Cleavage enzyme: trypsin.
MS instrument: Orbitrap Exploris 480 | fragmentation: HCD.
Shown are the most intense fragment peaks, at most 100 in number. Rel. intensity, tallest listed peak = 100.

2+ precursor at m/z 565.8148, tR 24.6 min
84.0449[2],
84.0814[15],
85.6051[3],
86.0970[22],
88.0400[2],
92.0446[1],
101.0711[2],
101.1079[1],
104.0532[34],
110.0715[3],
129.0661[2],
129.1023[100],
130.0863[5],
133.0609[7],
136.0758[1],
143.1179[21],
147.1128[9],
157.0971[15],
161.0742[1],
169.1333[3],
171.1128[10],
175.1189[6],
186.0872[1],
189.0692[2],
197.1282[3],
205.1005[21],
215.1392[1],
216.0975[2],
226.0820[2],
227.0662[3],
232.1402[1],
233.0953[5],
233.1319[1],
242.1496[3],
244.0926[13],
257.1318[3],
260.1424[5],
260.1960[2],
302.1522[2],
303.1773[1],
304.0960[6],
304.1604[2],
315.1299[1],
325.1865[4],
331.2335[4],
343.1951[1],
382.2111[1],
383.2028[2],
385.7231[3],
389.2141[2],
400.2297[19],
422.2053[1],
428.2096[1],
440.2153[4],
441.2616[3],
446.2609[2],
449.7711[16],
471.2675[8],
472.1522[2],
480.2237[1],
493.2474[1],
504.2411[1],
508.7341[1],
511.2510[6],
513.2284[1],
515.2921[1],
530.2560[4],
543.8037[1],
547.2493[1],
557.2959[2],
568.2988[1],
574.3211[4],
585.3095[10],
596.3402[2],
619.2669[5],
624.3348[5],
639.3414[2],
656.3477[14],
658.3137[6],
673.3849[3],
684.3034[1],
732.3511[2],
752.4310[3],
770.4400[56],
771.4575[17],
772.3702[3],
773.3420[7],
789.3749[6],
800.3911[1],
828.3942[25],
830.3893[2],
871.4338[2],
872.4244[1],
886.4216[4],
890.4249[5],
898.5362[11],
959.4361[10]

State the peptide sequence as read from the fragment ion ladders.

The precursor at m/z 565.8148, charge 2+, has a neutral mass of 1129.615 Da.

The y series is read from the C-terminus and starts from water plus a proton (19.018):
y1 147.1128: +128.0950 = K
y2 260.1960: +113.0832 = L/I
y3 331.2335: +71.0375 = A
y4 446.2609: +115.0274 = D
y5 574.3211: +128.0602 = Q
y6 673.3849: +99.0638 = V
y7 770.4400: +97.0551 = P
y8 898.5362: +128.0962 = K
Between the last y ion and the whole peptide (MH+): 232.09 = a gap, perhaps M + T

Start at 1.007 (a proton) and follow the b series from the N-terminus:
b2 233.0953: +232.0880 = a gap, perhaps M + T
b 800.3911: +567.2958 = a gap of unknown composition
b 871.4338: +71.0427 = A
From the last b ion to the whole peptide (MH+, less water): 241.18 = a gap, perhaps K + L/I

Combined: [232.0880 Da]KPVQDALK. These steps give only the mass of each gap. I and L are not distinguished.

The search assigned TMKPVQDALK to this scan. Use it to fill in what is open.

Gap 232.0880 -> TM (232.088)
Whole peptide: calculated 1129.617 Da, measured 1129.615.

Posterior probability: 99%
Fragment assignments:
y1: 147.11
y2: 260.20
y3: 331.23
y4: 446.26
y5: 574.32
y6: 673.38
y7: 770.44
y7++: 385.72
y8: 898.54
y8++: 449.77
y9++: 515.29
b2: 233.10
b7: 800.39
b8: 871.43
y1-H2O: 129.10
y1-NH3: 130.09
y7-H2O: 752.43
y8-NH3++: 441.26
a2: 205.10
int(QDA): 315.13
int(PVQ): 325.19
int(PVQD): 440.22
int(PVQDA): 511.25
int(PVQDAL): 624.33
Imm-Q-NH3: 84.04
Imm-K-NH3: 84.08
Imm-L/I: 86.10
Imm-D: 88.04
Imm-Q: 101.07
Imm-K: 101.11
Imm-M: 104.05
Likely interfering peptide: GLMGDANAPAGR (2+), giving b2 171.11, y1 175.12, y2 232.14, b3 302.15, y3 303.18, y4 400.23, y5 471.27, y6 585.31, y7 656.35, y9 828.39, y10 959.44